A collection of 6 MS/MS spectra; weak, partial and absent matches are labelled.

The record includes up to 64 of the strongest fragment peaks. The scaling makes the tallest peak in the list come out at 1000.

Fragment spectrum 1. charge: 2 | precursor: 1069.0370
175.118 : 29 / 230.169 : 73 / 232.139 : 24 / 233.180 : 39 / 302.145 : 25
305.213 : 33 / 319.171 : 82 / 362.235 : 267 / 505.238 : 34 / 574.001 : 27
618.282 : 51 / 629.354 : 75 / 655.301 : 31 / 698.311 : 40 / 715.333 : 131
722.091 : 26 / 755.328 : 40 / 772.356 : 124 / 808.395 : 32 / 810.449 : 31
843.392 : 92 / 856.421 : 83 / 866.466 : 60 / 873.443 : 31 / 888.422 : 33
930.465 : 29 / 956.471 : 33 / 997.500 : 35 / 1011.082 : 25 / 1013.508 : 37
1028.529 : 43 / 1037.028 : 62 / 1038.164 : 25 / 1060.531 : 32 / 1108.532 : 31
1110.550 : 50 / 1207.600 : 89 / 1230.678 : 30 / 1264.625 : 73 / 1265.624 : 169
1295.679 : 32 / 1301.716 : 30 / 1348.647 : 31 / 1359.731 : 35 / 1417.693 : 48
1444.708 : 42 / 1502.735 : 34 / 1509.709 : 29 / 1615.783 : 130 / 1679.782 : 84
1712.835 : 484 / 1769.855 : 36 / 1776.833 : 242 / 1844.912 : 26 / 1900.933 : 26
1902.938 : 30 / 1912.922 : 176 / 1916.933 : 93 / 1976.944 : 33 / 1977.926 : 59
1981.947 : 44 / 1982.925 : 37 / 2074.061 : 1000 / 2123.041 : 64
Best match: (tmtpro)-GPP(ox)GPM(ox)GPPGLAGPP(ox)GESGR
ID confidence: more likely than not, 65%
Next best: (tmtpro)-GPP(ox)GP(ox)MGPPGLAGPP(ox)GESGR (less likely, 5%)
Peak assignments for the first candidate: y1 +R 175.118; y2 +G 232.139; y3 +S 319.171; y5 +GE 505.238; y6 +P(ox) 618.282; y7 +P 715.333; y8 +G 772.356; y9 +A 843.392; y10 +L 956.471; y12 +PG 1110.550; y13 +P 1207.600; y14 +G 1264.625; y19++ 888.422; b1 +(tmtpro)-G 362.235; b4 +PP(ox)G 629.354; b6 +PM(ox) 873.443; b7 +G 930.465; y3-NH3 302.145; y7-NH3 698.311; y8-NH3 755.328; y16-CH4SO 1444.708; y19-CH4SO++ 856.421; b7-CH4SO 866.466; b11-CH4SO 1230.678; b12-CH4SO 1301.716; p-CH4SO++ 1037.028; whole tag 305.213

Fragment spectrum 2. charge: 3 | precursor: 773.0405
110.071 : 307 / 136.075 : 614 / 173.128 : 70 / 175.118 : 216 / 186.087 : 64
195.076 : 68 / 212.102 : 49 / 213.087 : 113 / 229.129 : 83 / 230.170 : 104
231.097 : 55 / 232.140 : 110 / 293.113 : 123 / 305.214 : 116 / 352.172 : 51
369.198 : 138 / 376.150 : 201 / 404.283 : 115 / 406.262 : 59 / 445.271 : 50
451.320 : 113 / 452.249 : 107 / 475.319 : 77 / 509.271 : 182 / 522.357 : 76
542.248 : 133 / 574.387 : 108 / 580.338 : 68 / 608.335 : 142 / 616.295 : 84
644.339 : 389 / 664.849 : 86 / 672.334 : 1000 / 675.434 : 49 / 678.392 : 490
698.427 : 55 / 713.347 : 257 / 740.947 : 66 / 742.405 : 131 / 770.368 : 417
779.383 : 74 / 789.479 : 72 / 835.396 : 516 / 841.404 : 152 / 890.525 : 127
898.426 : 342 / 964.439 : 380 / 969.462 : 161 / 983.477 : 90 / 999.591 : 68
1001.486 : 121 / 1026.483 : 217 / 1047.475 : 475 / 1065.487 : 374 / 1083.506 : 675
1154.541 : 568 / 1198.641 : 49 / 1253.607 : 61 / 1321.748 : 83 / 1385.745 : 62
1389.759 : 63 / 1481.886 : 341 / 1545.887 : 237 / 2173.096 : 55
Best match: (tmtpro)-M(ox)GYYETVAGGAGAGPGWHGR with an M+3 precursor
ID confidence: highly likely, 90%
Peak assignments: y1 +R 175.118; y2 +G 232.140; y3 +H 369.198; b1 +(tmtpro)-M(ox) 452.249; b2 +G 509.271; b3 +Y 672.334; b4 +Y 835.396; b5 +E 964.439; b6 +T 1065.487; y3-NH3 352.172; b2-CH4SO 445.271; b3-CH4SO 608.335; b6-CH4SO 1001.486; b6-H2O 1047.475; a3 644.339; internal AGG 186.087; internal GPG 212.102; internal ET-H2O 213.087; internal ET 231.097; internal YE 293.113; imm(H) 110.071; imm(Y) 136.075; whole tag 305.214

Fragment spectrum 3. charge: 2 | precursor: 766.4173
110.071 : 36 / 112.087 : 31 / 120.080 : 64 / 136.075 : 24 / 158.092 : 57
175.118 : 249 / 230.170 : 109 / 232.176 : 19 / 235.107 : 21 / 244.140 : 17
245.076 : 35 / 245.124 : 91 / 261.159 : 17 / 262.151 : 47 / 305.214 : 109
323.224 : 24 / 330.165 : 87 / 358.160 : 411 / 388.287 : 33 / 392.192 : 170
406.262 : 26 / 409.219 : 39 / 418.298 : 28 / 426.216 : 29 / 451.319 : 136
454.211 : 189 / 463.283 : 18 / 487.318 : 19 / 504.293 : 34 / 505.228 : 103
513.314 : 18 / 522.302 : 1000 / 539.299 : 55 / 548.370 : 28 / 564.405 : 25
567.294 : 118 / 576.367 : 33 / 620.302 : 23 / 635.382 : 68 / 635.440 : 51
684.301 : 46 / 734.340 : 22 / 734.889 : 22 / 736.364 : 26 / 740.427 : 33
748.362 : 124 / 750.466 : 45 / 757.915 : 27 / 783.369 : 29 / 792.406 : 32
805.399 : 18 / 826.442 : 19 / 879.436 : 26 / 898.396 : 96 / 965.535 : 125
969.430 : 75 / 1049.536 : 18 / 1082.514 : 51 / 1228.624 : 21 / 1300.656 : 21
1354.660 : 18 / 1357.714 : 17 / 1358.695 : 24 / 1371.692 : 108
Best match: [+304.2071]-C[+45.9877]IPQSW[+15.9949]K[+304.2071]
ID confidence: about even, 40%
Peak assignments: y1 +K[+304.2071] 451.319; y3 +SW[+15.9949] 740.427; y5 +PQ 965.535; b1 +[+304.2071]-C[+45.9877] 454.211; b2 +I 567.294; b4 +PQ 792.406; b5 +S 879.436; y2-H2O 635.382; a1 426.216; a2 539.299; whole tag 305.214

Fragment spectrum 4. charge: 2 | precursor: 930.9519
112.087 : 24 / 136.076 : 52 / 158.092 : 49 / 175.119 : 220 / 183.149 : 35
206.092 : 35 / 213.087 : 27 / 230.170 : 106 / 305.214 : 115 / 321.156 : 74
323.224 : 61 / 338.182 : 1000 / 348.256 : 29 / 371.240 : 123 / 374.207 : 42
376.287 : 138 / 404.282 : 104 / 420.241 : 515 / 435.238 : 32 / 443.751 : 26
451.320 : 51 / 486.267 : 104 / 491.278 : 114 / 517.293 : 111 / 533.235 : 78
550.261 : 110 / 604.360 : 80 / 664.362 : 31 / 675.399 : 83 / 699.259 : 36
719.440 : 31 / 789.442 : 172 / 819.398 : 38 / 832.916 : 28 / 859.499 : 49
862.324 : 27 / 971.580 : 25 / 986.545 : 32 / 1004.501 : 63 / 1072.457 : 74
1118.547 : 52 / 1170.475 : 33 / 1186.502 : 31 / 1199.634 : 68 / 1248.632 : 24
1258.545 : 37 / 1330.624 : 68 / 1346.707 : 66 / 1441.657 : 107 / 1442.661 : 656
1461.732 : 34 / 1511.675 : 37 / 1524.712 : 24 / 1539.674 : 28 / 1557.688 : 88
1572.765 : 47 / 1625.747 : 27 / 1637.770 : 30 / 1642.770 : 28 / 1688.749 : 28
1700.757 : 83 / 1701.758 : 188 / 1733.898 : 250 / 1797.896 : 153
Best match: [+304.2071]-N[+0.9840]ALANPLYC[+45.9877]PDYR
ID confidence: highly likely, 90%
Peak assignments: y1 +R 175.119; y2 +Y 338.182; y4 +PD 550.261; y5 +C[+45.9877] 699.259; y6 +Y 862.324; y8 +PL 1072.457; y9 +N 1186.502; y12 +ALA 1441.657; b1 +[+304.2071]-N[+0.9840] 420.241; b2 +A 491.278; b3 +L 604.360; b4 +A 675.399; b5 +N 789.442; y1-NH3 158.092; y2-NH3 321.156; y4-NH3 533.235; internal PD 213.087; internal PLY 374.207; imm(R-NH3) 112.087; imm(Y) 136.076; whole tag 305.214

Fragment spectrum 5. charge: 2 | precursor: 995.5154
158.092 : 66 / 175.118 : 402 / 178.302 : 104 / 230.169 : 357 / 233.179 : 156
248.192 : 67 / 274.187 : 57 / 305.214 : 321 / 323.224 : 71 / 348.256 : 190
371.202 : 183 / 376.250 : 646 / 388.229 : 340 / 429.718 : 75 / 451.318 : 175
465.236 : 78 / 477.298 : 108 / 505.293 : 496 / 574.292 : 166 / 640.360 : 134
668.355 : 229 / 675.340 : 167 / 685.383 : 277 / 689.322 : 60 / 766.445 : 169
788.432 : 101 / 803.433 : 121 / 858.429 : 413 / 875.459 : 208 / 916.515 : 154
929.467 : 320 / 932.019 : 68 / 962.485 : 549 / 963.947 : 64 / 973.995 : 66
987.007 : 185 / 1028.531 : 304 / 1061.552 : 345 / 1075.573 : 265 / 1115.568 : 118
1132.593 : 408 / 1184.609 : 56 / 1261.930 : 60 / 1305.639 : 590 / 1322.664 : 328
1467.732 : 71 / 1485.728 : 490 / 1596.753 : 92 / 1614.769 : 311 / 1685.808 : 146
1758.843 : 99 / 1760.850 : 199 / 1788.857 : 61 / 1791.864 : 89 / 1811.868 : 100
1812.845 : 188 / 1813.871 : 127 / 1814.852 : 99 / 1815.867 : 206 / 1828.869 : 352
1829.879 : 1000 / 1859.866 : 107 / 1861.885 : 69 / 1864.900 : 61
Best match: (tmtpro)-AEYW(kyn)AVSSLTGENVR
ID confidence: highly likely, 90%
Precursor error: +1.7 ppm
Peak assignments: y1 +R 175.118; y2 +V 274.187; y3 +N 388.229; y5 +GE 574.292; y6 +T 675.340; y8 +SL 875.459; y9 +S 962.485; y10 +V 1061.552; y11 +A 1132.593; y12 +W(kyn) 1322.664; y13 +Y 1485.728; y14 +E 1614.769; b1 +(tmtpro)-A 376.250; b2 +E 505.293; b3 +Y 668.355; b4 +W(kyn) 858.429; b5 +A 929.467; b6 +V 1028.531; b7 +S 1115.568; y1-NH3 158.092; y3-NH3 371.202; y8-NH3++ 429.718; y12-NH3 1305.639; y14-H2O 1596.753; a1 348.256; a2 477.298; a3 640.360; whole tag 305.214

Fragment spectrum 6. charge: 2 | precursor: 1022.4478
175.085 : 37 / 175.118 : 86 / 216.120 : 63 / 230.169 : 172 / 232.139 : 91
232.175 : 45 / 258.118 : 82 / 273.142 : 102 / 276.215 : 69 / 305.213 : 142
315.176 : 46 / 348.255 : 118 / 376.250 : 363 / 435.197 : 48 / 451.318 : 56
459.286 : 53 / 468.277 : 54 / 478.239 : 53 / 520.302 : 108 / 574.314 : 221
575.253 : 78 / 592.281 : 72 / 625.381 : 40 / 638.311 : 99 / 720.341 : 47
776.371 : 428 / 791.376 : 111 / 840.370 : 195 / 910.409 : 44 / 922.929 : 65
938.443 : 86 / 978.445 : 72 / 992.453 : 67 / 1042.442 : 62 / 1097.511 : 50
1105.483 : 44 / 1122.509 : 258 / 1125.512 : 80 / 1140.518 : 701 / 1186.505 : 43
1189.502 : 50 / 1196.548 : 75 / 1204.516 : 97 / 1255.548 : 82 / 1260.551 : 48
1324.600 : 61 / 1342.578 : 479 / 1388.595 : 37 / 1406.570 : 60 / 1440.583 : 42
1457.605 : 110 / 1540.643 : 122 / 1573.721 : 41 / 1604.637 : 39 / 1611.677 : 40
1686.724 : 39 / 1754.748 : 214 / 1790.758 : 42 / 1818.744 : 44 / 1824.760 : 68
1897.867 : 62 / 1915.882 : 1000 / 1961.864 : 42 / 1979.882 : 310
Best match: (tmtpro)-AMDSDW(diox)FAQNYM(ox)GR
ID confidence: less likely, 25%
Next best: (tmtpro)-AM(diox)DSDWFAQNYM(ox)GR (less likely, 10%)
Peak assignments for the first candidate: y1 +R 175.118; y2 +G 232.139; b1 +(tmtpro)-A 376.250; b6 1042.442; b7 +F 1189.502; b8 +A 1260.551; b9 +Q 1388.595; y3-CH4SO 315.176; y4-CH4SO 478.239; y5-CH4SO 592.281; y6-CH4SO 720.341; y7-CH4SO 791.376; y8-CH4SO 938.443; y13-CH4SO 1604.637; a1 348.255; whole tag 305.213

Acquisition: Taxon: Mus musculus. The protease here was trypsin. Spectrometer: Orbitrap Fusion Lumos.